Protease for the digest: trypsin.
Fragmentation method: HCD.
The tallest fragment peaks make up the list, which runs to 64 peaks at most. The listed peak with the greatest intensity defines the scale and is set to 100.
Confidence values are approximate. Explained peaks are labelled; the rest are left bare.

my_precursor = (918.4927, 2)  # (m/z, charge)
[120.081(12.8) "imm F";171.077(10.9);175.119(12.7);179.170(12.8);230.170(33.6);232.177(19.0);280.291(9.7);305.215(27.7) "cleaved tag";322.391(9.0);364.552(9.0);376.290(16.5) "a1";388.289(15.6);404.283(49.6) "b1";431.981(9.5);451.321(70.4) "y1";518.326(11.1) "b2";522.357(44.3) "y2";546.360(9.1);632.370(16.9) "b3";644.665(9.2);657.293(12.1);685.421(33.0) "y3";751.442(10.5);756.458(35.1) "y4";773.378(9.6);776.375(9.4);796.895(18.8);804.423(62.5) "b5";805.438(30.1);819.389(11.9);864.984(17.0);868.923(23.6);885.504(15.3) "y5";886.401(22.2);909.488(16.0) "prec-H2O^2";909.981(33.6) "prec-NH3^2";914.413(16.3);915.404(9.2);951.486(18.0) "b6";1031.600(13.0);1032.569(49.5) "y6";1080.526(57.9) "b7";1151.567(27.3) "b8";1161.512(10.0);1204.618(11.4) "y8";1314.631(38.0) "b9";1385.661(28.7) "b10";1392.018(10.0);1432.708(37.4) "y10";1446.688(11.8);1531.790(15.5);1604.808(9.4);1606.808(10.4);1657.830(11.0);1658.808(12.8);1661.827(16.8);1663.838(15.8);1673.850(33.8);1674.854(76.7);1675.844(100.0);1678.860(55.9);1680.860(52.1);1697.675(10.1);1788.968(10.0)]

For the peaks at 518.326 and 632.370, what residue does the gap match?
Gap: 114.044 | Match: asparagine (N) | Residue mass: 114.043

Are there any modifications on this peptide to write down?
Yes. Reportable: a TMTpro tag on the N-terminus and a TMTpro tag on K11.

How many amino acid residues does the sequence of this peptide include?
11 residues in total.

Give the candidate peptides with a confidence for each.
[TMTpro]-VNNGDFEAYAK[TMTpro] (0.99)

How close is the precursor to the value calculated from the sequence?
Referenced to the computed m/z of 918.4928, the error is -0.1 ppm.